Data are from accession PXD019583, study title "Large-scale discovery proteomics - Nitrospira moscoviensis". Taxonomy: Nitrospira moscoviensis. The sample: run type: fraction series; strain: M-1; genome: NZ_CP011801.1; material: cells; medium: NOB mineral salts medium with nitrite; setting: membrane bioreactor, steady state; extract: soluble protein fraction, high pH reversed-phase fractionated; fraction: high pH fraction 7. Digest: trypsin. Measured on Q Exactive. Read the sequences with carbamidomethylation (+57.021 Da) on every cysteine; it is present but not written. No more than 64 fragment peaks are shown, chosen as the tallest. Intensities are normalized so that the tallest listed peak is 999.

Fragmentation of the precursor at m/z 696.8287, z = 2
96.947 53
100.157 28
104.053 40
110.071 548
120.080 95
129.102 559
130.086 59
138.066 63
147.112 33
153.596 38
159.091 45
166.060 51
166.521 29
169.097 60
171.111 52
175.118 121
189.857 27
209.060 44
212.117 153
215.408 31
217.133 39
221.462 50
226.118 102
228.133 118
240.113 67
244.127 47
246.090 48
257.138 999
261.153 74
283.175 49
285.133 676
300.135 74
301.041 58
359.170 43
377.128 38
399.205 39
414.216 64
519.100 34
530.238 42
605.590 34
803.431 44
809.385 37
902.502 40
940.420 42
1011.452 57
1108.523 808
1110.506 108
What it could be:
1. HFPAMVMQFER, fairly confident, 90%
Chemical formula: C63H93N17O15S2
Error: -3.6 ppm
Neutral mass: 1391.643 Da
Order not fixed by the main ion series: H1-F2, P3-A4, V6-E10
Explained peaks: imm. M = 104.05, imm. H = 110.07, imm. F = 120.08, internal-PA = 169.10, y1 = 175.12, a2 = 257.14, b2 = 285.13, internal-PAM = 300.14, internal-VMQ = 359.17, internal-PAMV = 399.21, y6 = 809.39, y7 = 940.42, y9 = 1108.52